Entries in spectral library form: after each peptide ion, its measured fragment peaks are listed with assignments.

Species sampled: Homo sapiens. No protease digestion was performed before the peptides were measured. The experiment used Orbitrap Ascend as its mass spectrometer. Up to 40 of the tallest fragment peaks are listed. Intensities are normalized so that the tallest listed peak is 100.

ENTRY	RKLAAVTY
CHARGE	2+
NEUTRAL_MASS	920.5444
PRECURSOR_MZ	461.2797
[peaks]
119.05 | 2
123.04 | 2
136.08 | 15 [imm. Y]
143.12 | 3
147.04 | 2
165.05 | 14
173.13 | 2 [int. VT-CO]
182.08 | 29 [y1]
201.12 | 2 [int. VT]
237.12 | 6
265.12 | 7 [y2-H2O]
283.13 | 57 [y2]
347.74 | 2
398.29 | 3 [b3]
441.33 | 3 [a4]
469.33 | 7 [b4]
512.37 | 13 [a5]
523.38 | 2
540.36 | 28 [b5]
540.40 | 2
552.36 | 4
568.40 | 2
570.37 | 5
594.41 | 4
596.39 | 7
611.44 | 97 [a6]
613.42 | 7
622.40 | 2 [b6-NH3]
623.40 | 26
639.43 | 100 [b6]
641.41 | 46
667.46 | 3
695.46 | 5
696.45 | 7
712.48 | 39 [a7]
722.47 | 36 [b7-H2O]
740.48 | 41 [b7]
758.49 | 6
903.54 | 18
921.55 | 53 [parent]
END
ID confidence: 99%

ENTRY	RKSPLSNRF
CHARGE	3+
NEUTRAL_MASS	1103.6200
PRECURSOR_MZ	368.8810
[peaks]
110.07 | 8
120.08 | 20 [imm. F]
129.10 | 29
136.08 | 16
149.05 | 13
157.11 | 5
177.62 | 6 [b3-H2O^2]
182.08 | 5
183.15 | 5
218.87 | 6
220.14 | 6
226.14 | 6 [b4-H2O^2]
241.13 | 9
258.16 | 10
281.05 | 11
285.20 | 12 [b2]
344.24 | 7 [a3]
351.14 | 6
354.23 | 6 [b3-H2O]
358.19 | 5 [int. SNR]
372.24 | 5 [b3]
376.20 | 14
419.21 | 7 [y3-NH3]
422.25 | 8
436.23 | 10 [y3]
441.29 | 10 [a4]
464.75 | 5
469.29 | 35 [b4]
473.27 | 5
500.28 | 6
505.25 | 7 [y4-H2O]
523.26 | 100 [y4]
523.31 | 8
554.38 | 81
604.35 | 5
636.35 | 19 [y5]
636.97 | 5
944.53 | 27
972.52 | 20
1104.63 | 15 [parent]
END
ID confidence: 99%

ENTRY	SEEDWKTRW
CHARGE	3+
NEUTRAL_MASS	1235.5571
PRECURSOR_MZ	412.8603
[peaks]
110.07 | 2
120.08 | 22
128.08 | 100
129.10 | 8
130.07 | 3
133.09 | 3
154.05 | 3
159.09 | 20 [imm. W]
170.06 | 10
171.08 | 6
188.07 | 2
189.09 | 14 [a2]
217.08 | 6 [b2]
251.10 | 7
253.23 | 6
263.15 | 5
276.17 | 3
279.12 | 7
295.67 | 2 [y4^2]
331.17 | 5
359.15 | 3
395.15 | 4
408.70 | 4
462.25 | 20 [y3]
513.23 | 3
590.34 | 19 [y4]
731.40 | 5
759.40 | 6 [y5-NH3]
776.42 | 27 [y5]
867.37 | 2
891.45 | 7 [y6]
896.42 | 5
924.41 | 4
941.44 | 3
984.47 | 2
1002.48 | 22 [y7-H2O]
1020.49 | 10 [y7]
1053.46 | 3
1131.52 | 15 [y8-H2O]
1149.54 | 5 [y8]
END
ID confidence: 99%